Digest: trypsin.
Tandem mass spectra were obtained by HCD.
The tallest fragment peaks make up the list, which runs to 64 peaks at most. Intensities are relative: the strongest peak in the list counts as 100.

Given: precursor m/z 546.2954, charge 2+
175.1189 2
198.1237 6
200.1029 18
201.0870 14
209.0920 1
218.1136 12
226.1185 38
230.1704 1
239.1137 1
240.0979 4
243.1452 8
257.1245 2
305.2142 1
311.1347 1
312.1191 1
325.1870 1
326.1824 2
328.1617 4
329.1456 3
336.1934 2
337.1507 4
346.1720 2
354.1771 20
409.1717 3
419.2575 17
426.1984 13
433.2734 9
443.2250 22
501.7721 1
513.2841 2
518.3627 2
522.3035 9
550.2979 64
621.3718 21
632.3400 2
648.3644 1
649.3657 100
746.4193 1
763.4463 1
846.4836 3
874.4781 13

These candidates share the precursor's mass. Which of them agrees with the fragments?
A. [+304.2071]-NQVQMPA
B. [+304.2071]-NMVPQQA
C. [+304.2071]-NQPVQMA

B; [+304.2071]-NMVPQQA. Count of matched b and y ions: 1 for A, 8 for B and 1 for C.

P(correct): 98%
Fragment ions: {"int PQ-CO": 198.1237, "y2-H2O": 200.1029, "y2-NH3": 201.0870, "y2": 218.1136, "int PQ": 226.1185, "int QQ": 257.1245, "intact tag": 305.2142, "int VPQ": 325.1870, "y3-H2O": 328.1617, "y3-NH3": 329.1456, "y3": 346.1720, "int PQQ": 354.1771, "b1": 419.2575, "y4-NH3": 426.1984, "y4": 443.2250, "a2": 522.3035, "b2": 550.2979, "a3": 621.3718, "b3-NH3": 632.3400, "b3": 649.3657, "b4": 746.4193, "a5": 846.4836, "b5": 874.4781}